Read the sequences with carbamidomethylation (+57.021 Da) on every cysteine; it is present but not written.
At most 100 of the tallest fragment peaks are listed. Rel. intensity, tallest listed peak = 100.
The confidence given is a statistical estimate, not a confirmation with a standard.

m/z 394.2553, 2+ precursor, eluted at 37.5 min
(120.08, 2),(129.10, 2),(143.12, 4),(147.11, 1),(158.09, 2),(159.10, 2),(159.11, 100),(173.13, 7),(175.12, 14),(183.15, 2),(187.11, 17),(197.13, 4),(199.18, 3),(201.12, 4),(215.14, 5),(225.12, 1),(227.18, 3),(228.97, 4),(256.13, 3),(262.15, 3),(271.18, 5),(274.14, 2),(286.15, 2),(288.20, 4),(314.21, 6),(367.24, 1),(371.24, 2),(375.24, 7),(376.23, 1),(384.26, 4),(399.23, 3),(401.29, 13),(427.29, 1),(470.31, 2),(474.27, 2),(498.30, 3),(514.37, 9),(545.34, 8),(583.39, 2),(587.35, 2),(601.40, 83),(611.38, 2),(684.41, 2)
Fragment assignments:
y_1: 175.12
y_2: 288.20
y_3: 401.29
y_4: 514.37
y_5: 601.40
b_2: 187.11
b_3: 274.14
y_1-NH3: 158.09
y_2-NH3: 271.18
y_3-NH3: 384.26
y_5-H2O: 583.39
b_3-H2O: 256.13
a_2: 159.11
int. SI-CO: 173.13
int. IL-CO: 199.18
int. SI: 201.12
int. IL: 227.18
int. SIL: 314.21
int. SILI: 427.29
Best hit: SVSILIR, very likely
Mods: none | Molecular formula: C35H66N10O10 | Calculated mass: 786.4963 Da | Mass error: -0.4 ppm | Share of listed intensity explained: 81% | Residues the ladder does not order: S1-V2

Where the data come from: The sample was digested using trypsin. Spectra were acquired by HCD fragmentation; the instrument was Orbitrap Exploris 480.